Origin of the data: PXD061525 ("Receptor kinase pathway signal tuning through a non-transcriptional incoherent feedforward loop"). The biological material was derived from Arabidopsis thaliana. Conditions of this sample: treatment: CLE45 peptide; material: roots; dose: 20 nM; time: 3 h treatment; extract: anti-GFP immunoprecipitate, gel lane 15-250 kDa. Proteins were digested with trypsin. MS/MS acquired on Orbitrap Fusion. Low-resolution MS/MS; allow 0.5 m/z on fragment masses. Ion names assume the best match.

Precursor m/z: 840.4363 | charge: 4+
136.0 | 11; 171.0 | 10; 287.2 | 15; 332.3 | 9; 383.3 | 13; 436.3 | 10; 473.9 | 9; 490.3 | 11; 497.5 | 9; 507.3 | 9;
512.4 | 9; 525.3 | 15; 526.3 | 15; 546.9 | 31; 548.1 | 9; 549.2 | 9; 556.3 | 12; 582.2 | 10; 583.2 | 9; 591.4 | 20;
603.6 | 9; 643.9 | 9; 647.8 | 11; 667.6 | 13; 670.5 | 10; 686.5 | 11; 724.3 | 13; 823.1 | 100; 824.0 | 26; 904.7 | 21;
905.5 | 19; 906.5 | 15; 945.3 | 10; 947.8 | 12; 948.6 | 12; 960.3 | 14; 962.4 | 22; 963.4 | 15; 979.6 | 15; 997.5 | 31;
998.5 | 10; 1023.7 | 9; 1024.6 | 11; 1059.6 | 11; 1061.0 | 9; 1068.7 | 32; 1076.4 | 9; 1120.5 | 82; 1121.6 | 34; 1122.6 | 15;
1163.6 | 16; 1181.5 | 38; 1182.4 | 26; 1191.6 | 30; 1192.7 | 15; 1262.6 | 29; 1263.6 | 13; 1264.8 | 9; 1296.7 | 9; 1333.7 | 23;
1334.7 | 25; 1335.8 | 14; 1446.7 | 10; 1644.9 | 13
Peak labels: 512.4 [y(8)++], 1120.5 [y(9) +P], 1191.6 [y(10) +A], 1262.6 [y(11) +A], 1333.7 [y(12) +A], 1446.7 [y(13) +L], 1644.9 [y(15) +PT], 823.1 [y(15)++], 904.7 [y(16)++ +Y], 603.6 [y(16)+++], 1181.5 [b(12)], 647.8 [b(13)++ +L], 1163.6 [b(12)-H2O], 591.4 [b(12)++ or y(5)-NH3], 947.8 [y(17)++ or b(19)-H2O++], 997.5 [y(18)++ or b(10)], 136.0 [imm Y], 1121.6 [y(9) isotope], 1182.4 [b(12) isotope], 1192.7 [y(10) isotope], 1263.6 [y(11) isotope]
Best match: FASGISM[Oxidation]VTSLALAVSYPTLAAAPHMFINAYK (probable)
Molecular formula: C155H240N36O43S2 | Theoretical neutral mass: 3357.7141 Da | Matched intensity: 49% | Cleavages seen: 10 of 31 | Neutral mass: 3357.716 Da | Residues the ladder does not order: F1-A12, A14-S16, P18-T19, H25-K32